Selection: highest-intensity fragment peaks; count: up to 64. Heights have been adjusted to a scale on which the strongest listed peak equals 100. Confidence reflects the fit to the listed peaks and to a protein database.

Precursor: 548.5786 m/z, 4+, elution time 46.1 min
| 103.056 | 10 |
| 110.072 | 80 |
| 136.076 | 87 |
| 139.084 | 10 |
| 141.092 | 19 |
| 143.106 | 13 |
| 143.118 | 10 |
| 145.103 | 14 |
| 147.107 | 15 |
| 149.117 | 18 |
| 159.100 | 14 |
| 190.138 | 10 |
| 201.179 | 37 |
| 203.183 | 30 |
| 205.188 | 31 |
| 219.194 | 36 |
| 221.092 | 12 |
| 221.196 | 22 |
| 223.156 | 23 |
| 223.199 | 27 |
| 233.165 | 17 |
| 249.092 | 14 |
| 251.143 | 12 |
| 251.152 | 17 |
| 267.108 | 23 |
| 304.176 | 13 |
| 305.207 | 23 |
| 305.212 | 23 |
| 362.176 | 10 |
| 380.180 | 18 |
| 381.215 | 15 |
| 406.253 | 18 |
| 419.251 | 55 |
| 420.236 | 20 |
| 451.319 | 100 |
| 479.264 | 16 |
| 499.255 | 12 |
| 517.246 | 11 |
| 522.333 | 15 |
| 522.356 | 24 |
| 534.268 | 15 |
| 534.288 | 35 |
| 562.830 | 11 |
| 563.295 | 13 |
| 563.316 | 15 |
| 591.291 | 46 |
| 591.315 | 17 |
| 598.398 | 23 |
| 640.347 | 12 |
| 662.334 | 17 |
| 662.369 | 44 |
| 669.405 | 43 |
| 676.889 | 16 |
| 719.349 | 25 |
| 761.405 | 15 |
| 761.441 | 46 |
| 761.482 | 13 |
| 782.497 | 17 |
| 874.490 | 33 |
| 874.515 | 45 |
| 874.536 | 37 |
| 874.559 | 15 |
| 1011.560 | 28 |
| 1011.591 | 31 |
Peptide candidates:
  [iTRAQ8plex]-TQQVIHIIDFGLAK[iTRAQ8plex], 99%
Modified residues: an iTRAQ 8-plex tag on the N-terminus and an iTRAQ 8-plex tag on K14 | Theoretical neutral mass: 2190.2986 Da | Precursor mass error: -6.1 ppm | Share of listed intensity explained: 27% | Bond coverage: 9 of 13 | From protein: non-specific serine/threonine protein kinase (CSNK1G3, A0ABI7XZC7) | Protein positions: 177-190
Fragment assignments:
y1 451.319
y2 522.356
b1 406.253
b3 662.369
b4 761.441
b5 874.536
b6 1011.591
b7²⁺ 562.830
b9²⁺ 676.889
imm H 110.072
tag ion 305.212

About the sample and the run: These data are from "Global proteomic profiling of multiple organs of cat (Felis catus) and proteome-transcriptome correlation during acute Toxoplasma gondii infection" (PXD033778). Sample: Felis catus. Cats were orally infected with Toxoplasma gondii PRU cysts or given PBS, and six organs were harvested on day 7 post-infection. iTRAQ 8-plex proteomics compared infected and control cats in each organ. Sample conditions: time: 7 days post-infection. The digestion used trypsin. For these measurements the instrument was TripleTOF 5600.